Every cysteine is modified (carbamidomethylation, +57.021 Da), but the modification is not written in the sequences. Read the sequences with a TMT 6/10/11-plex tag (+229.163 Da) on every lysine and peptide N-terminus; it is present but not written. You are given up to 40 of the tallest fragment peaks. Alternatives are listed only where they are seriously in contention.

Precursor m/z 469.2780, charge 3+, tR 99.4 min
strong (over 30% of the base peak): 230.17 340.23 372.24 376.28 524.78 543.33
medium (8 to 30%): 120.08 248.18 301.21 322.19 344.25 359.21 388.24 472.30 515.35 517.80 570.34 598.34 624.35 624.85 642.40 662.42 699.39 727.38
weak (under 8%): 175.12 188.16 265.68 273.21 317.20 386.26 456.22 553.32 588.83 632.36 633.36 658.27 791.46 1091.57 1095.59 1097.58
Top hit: AAPEEFRK (confidence 99%)
Modified residues: only the fixed ones | Chemical formula: C58[13C]8H106N14[15N]2O17 | Calculated mass: 1404.8131 Da | Mass error: -0.7 ppm | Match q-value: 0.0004 | Organism: Homo sapiens | Stretches of unproven order: P3-E4, F6-R7
Marked peaks: 230.17 (tag ion), 372.24 (b2), 376.28 (y1), 340.23 (y3++), 598.34 (b4), 301.21 (b1), 727.38 (b5), 517.80 (y6++), 120.08 (imm. F), 515.35 (y2-NH3), 662.42 (y3-NH3), 699.39 (a5), 344.25 (a2), 570.34 (a4), 553.32 (y7++), 273.21 (a1), 791.46 (y4-NH3)

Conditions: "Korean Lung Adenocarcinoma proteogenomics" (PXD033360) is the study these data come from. The specimen is from Homo sapiens. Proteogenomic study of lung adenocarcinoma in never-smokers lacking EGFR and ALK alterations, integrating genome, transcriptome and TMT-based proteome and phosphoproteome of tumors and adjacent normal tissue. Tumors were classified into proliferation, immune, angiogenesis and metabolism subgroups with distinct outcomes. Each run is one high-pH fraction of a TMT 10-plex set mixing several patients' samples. Sample conditions: material: lung tissue; clinical group: never-smoker lung adenocarcinoma without EGFR or ALK alteration; extract: tryptic peptides, high-pH reversed-phase fraction, global proteome; fraction: 16. The proteins were cleaved with trypsin. Mass spectrometer Q Exactive, fragmentation HCD.